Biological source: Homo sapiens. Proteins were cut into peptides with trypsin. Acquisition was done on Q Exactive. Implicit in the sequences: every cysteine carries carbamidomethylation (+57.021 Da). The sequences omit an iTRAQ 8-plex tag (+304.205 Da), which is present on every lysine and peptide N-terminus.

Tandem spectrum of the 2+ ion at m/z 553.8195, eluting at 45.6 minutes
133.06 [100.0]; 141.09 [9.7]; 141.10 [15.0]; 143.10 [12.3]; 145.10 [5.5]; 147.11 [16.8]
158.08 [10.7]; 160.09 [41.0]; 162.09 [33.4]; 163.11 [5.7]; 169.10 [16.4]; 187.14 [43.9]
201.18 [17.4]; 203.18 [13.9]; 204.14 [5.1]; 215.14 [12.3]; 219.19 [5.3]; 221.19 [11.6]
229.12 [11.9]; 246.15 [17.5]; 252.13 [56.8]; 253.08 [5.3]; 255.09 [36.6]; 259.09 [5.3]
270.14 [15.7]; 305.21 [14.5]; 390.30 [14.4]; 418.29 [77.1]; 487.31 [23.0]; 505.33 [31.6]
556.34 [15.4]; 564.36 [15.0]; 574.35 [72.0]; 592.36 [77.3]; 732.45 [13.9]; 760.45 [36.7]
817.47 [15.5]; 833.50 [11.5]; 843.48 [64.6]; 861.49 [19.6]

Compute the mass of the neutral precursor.
1105.624 Da, obtained as 2 × (m/z − 1.00728).

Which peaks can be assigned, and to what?
| m/z | ion |
|---|---|
| 133.06 | y1 |
| 246.15 | y2 |
| 418.29 | b1 |
| 505.33 | b2 |
| 592.36 | b3 |
| 760.45 | b5 |
| 861.49 | b6 |
| 229.12 | y2-NH3 |
| 487.31 | b2-H2O |
| 574.35 | b3-H2O |
| 843.48 | b6-H2O |
| 390.30 | a1 |
| 564.36 | a3 |
| 732.45 | a5 |
| 833.50 | a6 |
| 141.10 | int(PA-CO) |
| 169.10 | int(PA) |
| 187.14 | int(TL-CO) |
| 215.14 | int(TL) |
| 252.13 | int(PAT-H2O) |
| 270.14 | int(PAT) |

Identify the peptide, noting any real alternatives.
LSSPATLN - very high, 99%

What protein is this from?
Trypsin (P00761, Sus scrofa), residues 98 to 105.

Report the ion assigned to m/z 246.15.
At m/z 246.15 the ion is y2, which denotes the last 2 residues (LN), charge 1+.